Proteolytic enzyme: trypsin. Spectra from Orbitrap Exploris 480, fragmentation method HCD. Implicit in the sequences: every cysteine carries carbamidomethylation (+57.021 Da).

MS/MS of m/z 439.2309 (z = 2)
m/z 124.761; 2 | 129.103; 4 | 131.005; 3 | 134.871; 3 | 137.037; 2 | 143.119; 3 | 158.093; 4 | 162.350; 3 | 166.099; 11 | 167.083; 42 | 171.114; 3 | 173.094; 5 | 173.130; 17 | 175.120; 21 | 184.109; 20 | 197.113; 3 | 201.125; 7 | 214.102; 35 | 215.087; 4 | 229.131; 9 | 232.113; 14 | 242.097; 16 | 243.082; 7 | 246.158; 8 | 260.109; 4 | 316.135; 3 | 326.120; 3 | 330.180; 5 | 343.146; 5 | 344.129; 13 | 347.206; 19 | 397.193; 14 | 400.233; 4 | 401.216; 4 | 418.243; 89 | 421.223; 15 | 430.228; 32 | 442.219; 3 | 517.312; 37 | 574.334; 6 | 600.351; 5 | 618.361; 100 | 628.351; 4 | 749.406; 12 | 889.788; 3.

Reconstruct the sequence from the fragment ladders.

The precursor appears at m/z 439.2309 with charge 2+; its neutral mass is 876.447 Da.

y ladder, starting at 19.018 for water plus a proton, read from the C-terminus:
y1 175.120: +156.102 = R
y2 246.158: +71.038 = A
y3 347.206: +101.048 = T
y4 418.243: +71.037 = A
y5 517.312: +99.069 = V
y6 618.361: +101.049 = T
y7 749.406: +131.045 = M
Gap between the last y ion and the whole peptide (MH+): 128.05 = Q

The matching peptide is QMTVATAR; 876.449 Da is its calculated mass.

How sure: 0.99
Labelled peaks:
143.119: internal-VA-28
158.093: y1-17
171.114: internal-VA
173.094: internal-AT
173.130: internal-TV-28
175.120: y1
201.125: internal-TV
229.131: y2-17
232.113: a2
242.097: b2-18
243.082: b2-17
246.158: y2
260.109: b2
330.180: y3-17
343.146: b3-18
344.129: b3-17
347.206: y3
400.233: y4-18
401.216: y4-17
418.243: y4
430.228: prec-18(2+)
442.219: b4-18
517.312: y5
600.351: y6-18
618.361: y6
749.406: y7